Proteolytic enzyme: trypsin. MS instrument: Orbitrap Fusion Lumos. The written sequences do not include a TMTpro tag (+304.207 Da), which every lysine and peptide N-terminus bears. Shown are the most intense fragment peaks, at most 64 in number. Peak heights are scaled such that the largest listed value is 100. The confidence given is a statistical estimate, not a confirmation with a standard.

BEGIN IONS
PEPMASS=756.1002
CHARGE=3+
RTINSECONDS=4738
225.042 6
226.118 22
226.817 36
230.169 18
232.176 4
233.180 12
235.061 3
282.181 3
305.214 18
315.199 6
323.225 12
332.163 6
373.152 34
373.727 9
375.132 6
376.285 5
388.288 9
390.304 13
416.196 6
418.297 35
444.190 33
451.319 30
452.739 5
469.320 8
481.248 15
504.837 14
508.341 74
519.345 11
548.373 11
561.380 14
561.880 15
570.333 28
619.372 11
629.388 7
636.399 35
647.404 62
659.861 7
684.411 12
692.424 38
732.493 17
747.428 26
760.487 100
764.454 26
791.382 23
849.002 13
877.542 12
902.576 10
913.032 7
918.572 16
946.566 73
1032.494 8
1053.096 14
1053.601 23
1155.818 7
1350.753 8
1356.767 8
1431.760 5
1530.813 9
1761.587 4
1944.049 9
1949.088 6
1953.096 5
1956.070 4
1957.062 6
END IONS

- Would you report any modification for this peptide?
  Yes. Modification entry: oxidation on M8.

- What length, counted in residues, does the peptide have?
  It has 14 residues.

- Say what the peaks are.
  m/z 451.319: y1+ +K
m/z 508.341: y2+ +G
m/z 636.399: y3+ +Q
m/z 764.454: y4+ +Q
m/z 877.542: y5+ +L
m/z 418.297: b1+ +I
m/z 519.345: b2+ +T
m/z 647.404: b3+ +Q
m/z 760.487: b4+ +I
m/z 946.566: b5+ +W
m/z 619.372: y3-NH3+
m/z 747.428: y4-NH3+
m/z 629.388: b3-H2O+
m/z 390.304: a1+
m/z 732.493: a4+
m/z 918.572: a5+
m/z 226.118: internal-PQ
m/z 332.163: internal-M[Oxidation]AL
m/z 373.152: internal-PQM[Oxidation]
m/z 444.190: internal-PQM[Oxidation]A
m/z 305.214: cleaved tag

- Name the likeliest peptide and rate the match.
  ITQIWPQM[Oxidation]ALQQGK [99%]